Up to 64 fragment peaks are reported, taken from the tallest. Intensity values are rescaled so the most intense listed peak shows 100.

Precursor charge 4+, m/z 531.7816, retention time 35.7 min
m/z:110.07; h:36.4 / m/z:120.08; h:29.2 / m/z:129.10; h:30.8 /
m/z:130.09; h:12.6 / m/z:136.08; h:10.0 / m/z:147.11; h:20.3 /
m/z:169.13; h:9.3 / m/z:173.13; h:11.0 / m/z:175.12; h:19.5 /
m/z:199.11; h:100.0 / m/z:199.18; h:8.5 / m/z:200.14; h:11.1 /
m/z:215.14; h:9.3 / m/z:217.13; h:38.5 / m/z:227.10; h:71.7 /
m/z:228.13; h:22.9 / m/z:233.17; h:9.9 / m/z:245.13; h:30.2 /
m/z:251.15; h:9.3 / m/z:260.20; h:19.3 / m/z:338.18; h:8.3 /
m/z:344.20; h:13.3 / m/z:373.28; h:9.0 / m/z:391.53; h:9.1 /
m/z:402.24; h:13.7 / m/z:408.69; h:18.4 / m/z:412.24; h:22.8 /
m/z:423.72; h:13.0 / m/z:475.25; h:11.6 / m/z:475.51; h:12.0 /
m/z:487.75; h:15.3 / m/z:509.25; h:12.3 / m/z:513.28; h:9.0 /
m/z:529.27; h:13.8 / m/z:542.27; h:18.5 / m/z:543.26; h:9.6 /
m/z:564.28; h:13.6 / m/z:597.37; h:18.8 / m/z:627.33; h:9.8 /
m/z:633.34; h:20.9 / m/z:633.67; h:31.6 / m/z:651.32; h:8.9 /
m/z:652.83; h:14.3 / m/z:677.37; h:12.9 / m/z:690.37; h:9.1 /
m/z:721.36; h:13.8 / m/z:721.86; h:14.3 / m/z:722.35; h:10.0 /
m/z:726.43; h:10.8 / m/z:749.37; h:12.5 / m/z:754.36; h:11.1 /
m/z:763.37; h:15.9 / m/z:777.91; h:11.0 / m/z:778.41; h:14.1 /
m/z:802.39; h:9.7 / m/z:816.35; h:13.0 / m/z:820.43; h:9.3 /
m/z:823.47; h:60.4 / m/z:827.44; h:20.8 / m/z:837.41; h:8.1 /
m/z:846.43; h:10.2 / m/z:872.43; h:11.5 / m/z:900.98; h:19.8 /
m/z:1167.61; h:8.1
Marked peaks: 110.07 immonium H; 120.08 immonium F; 129.10 y(1)-H2O; 130.09 y(1)-NH3; 147.11 y(1); 199.11 a(2); 217.13 int(PF-CO); 227.10 b(2); 245.13 int(PF); 251.15 int(LH); 260.20 y(2); 338.18 int(SHI); 344.20 int(PFV); 373.28 y(3); 412.24 y(7)²⁺; 475.25 y(16)⁴⁺; 475.51 y(16)⁴⁺ isotope; 564.28 int(PESHI); 597.37 y(5); 633.34 y(16)³⁺; 633.67 y(16)³⁺ isotope; 651.32 b(11)²⁺; 652.83 y(11)²⁺; 677.37 int(PESHIL); 721.36 y(12)²⁺; 721.86 y(12)²⁺ isotope; 777.91 y(13)²⁺; 778.41 y(13)²⁺ isotope; 820.43 b(7); 823.47 y(7); 827.44 y(14)²⁺; 900.98 y(15)²⁺; 1167.61 y(10)
Interpretation: PEPFVLHHDQTPESHILK (confidence 99%)
Modifications: none; Precursor error: +8.1 ppm; Matched intensity: 67%; Cleavages seen: 12 of 17; Source protein: Stabilizer of axonemal microtubules 5 (SAXO5, Q8NA69); Location: 298-315; Neutral mass: 2123.097 Da; Order not fixed by the main ion series: P1-E2, D9-T11, P12-E13, S14-H15

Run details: The sample material stems from Homo sapiens. The fragmentation method was HCD.